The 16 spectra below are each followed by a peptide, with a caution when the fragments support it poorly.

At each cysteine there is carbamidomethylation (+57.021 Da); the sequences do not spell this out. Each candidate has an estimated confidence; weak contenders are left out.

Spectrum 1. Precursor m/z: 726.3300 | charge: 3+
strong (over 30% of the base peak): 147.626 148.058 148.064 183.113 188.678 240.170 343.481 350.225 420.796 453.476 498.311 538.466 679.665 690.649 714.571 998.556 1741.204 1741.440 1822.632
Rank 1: not identified

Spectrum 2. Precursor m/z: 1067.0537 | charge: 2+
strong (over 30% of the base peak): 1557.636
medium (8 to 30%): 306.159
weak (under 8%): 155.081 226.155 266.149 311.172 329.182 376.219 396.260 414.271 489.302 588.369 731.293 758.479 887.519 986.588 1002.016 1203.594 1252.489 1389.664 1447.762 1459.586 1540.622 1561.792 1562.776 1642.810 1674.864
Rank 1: unknown

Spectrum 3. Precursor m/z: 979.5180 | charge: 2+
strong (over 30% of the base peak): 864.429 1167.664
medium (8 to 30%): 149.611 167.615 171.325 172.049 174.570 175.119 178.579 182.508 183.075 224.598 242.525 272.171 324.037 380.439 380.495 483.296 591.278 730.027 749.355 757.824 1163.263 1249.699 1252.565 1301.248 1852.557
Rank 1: no peptide assigned

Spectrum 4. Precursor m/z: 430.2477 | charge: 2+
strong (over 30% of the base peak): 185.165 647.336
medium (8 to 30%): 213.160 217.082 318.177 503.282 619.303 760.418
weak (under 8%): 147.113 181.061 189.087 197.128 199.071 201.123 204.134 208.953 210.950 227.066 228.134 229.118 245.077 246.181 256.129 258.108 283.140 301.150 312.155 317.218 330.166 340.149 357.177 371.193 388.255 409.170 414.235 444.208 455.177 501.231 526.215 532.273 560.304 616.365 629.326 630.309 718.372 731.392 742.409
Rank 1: VISELNGK (90%)
Matched peaks: 147.11 is y1+, 204.13 is y2+, 318.18 is y3+, 560.30 is y5+, 647.34 is y6+, 760.42 is y7+, 213.16 is b2+, 301.15 is y3-NH3+, 414.24 is y4-NH3+, 629.33 is y6-H2O+, 630.31 is y6-NH3+, 742.41 is y7-H2O+, 185.17 is a2+, 189.09 is SE-CO internal, 199.07 is SE-H2O internal, 201.12 is IS internal, 217.08 is SE internal, 228.13 is LN internal, 312.16 is ISE-H2O internal, 330.17 is ISE internal, 357.18 is ELN internal, 444.21 is SELN internal

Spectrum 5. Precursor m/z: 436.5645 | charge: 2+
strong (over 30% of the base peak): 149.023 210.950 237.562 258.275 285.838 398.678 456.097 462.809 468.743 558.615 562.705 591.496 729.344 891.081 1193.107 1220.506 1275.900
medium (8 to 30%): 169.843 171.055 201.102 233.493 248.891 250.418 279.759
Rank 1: none found

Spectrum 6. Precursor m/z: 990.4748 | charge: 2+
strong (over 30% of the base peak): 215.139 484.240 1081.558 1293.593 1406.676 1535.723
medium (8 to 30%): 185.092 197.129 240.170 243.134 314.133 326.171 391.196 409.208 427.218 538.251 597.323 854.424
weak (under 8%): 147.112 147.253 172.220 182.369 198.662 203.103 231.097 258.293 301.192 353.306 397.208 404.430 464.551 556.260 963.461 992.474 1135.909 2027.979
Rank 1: unknown

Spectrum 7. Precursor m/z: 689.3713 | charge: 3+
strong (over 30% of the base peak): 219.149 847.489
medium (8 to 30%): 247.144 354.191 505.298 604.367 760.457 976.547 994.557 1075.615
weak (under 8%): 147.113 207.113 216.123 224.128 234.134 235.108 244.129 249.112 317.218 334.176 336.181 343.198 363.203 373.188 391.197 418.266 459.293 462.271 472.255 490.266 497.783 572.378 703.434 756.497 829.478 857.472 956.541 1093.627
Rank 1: unassigned

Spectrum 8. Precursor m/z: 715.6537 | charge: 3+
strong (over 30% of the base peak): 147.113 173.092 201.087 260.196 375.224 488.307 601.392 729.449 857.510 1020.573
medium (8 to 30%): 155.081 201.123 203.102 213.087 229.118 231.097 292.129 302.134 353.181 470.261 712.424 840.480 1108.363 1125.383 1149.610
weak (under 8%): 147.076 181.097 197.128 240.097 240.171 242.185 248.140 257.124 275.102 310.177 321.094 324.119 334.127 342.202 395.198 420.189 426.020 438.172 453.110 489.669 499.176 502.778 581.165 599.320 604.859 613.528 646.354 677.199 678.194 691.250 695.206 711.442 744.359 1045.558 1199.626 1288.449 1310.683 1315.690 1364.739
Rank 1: no confident match

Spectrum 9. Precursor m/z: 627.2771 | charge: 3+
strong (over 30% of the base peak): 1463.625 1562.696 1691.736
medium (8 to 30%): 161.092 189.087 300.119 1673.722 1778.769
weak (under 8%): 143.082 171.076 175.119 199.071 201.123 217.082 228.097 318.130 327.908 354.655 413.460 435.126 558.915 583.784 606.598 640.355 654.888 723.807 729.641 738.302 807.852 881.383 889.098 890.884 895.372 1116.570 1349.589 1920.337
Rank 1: unknown

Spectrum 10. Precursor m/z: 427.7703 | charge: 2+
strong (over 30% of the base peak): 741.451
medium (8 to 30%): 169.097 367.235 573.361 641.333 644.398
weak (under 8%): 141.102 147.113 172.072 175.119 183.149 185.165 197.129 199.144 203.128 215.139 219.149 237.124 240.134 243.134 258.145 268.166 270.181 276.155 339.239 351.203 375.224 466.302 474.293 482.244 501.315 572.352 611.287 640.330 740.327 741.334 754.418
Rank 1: IPAVVVEK (99%)
Matched peaks: 147.11 is y1+, 276.16 is y2+, 375.22 is y3+, 474.29 is y4+, 573.36 is y5+, 644.40 is y6+, 741.45 is y7+, 258.15 is y2-H2O+, 183.15 is a2+, 141.10 is PA-CO internal, 169.10 is PA internal, 199.14 is VV internal, 268.17 is PAV internal, 270.18 is AVV internal, 367.24 is PAVV internal, 466.30 is PAVVV internal

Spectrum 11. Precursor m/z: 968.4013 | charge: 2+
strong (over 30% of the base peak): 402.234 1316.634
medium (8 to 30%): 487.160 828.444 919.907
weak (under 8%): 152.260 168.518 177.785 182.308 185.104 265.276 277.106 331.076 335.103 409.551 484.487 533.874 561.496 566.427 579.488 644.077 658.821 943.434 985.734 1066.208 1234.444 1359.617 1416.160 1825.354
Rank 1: unidentified

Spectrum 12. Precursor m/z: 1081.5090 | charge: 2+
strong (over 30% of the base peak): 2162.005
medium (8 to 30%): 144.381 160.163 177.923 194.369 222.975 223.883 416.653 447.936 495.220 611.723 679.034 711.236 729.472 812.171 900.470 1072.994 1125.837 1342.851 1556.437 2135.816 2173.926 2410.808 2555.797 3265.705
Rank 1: unassigned

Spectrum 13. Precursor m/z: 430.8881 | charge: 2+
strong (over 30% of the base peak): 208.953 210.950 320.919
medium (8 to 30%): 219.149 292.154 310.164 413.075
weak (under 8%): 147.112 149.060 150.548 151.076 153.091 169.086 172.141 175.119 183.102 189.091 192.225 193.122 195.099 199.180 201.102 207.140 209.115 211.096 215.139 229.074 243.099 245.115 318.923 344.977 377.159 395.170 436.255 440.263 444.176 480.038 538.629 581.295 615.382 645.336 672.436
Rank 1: no reliable match

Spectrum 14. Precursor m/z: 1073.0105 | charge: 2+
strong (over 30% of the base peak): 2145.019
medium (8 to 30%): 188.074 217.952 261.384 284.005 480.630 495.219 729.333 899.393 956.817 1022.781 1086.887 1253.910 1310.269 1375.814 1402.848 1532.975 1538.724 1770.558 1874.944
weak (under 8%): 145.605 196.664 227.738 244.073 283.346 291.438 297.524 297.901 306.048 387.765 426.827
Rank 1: unidentified

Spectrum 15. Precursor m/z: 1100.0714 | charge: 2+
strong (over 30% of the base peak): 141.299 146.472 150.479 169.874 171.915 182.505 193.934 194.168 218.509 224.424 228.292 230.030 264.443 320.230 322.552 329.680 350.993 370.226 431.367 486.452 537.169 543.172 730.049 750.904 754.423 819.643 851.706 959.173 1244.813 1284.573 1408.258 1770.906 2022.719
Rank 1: unassigned

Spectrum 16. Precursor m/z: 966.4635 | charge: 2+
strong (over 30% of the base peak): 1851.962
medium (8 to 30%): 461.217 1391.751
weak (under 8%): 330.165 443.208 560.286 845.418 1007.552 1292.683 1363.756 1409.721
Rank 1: no peptide assigned

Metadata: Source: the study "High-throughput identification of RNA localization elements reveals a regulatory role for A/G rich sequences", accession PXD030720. The sample was prepared from Mus musculus. The proteins had been digested by trypsin. MS used: Q Exactive HF. Fragment peaks have been charge-reduced to 1+ wherever their charge could be determined.